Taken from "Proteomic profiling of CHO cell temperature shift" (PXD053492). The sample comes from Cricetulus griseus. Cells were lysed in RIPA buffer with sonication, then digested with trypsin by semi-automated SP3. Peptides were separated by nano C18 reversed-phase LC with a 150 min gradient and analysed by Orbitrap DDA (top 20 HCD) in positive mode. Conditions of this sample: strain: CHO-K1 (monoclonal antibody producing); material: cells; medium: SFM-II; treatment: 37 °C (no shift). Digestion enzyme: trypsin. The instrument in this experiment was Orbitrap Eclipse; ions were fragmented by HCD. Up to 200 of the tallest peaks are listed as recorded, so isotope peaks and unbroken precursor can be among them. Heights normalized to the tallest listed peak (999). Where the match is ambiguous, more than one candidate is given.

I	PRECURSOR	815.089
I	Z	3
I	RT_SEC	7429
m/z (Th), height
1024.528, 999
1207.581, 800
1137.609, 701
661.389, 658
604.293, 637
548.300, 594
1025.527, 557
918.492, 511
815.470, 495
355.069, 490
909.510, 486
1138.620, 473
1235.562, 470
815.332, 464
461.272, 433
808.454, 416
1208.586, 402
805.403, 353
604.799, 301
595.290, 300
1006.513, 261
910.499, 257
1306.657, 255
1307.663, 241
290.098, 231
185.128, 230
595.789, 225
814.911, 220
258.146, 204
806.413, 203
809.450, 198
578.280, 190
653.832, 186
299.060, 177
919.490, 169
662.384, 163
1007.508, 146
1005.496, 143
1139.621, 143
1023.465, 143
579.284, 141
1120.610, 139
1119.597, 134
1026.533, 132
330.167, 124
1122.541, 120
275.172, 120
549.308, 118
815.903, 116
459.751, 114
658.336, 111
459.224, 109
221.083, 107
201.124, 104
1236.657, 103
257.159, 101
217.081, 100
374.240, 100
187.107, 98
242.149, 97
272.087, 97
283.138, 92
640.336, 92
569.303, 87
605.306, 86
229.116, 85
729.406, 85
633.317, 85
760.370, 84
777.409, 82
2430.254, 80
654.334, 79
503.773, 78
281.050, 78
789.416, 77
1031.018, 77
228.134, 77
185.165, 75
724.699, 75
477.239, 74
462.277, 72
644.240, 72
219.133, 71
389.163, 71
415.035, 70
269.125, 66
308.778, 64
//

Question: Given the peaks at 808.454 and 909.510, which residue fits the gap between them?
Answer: The residue matching the gap of 101.056 is threonine (T), residue mass 101.048.

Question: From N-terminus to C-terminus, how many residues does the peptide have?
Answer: Residue count: 22.

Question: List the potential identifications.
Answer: IATKEDFLSSDVLDTFISSVQK
P(correct): 0.99
Could also be: none

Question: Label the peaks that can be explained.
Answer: 1024.528 = y9 | 1207.581 = b11 | 1137.609 = y10 | 661.389 = y6 | 604.293 = b11++ | 548.300 = y5 | 1025.527 = y9 M+1 | 918.492 = b8 | 909.510 = y8 | 1138.620 = y10 M+1 | 461.272 = y4 | 808.454 = y7 | 1208.586 = b11 M+1 | 805.403 = b7 | 604.799 = b11++ M+1 | 595.290 = b11-H2O++ | 1006.513 = y9-H2O | 1306.657 = b12 | 1307.663 = b12 M+1 | 290.098 = SSD internal | 185.128 = b2 | 595.789 = b11-H2O++ M+1 | 258.146 = y2-NH3 | 806.413 = b7 M+1 | 809.450 = y7 M+1 | 653.832 = b12++ | 919.490 = b8 M+1 | 1007.508 = y9-H2O M+1 | 1139.621 = y10 M+2 | 1120.610 = y10-H2O M+1 | 1119.597 = y10-H2O | 1026.533 = y9 M+2 | 330.167 = LDT internal | 275.172 = y2 | 549.308 = y5 M+1 | 459.751 = b8++ | 658.336 = b6 | 201.124 = LS internal | 257.159 = y2-H2O | 217.081 = DT internal | 374.240 = y3 | 187.107 = SV internal | 272.087 = SSD-H2O internal | 640.336 = b6-H2O | 569.303 = y10++ | 605.306 = b11++ M+2 | 229.116 = LD internal | 777.409 = a7 | 654.334 = b12++ M+1 | 228.134 = VQ internal | 462.277 = y4 M+1

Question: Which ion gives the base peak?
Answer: The identity of the m/z 1024.528 peak is y9: the last 9 residues (DTFISSVQK), charge 1+.

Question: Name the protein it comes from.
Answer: Heparanase (H671_1g3208, A0A061ILY5), residues 340 to 361; number of other genes with the same peptide: 3.

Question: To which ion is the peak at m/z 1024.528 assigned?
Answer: Peak m/z 1024.528 -> y9: the last 9 residues (DTFISSVQK), charge 1+.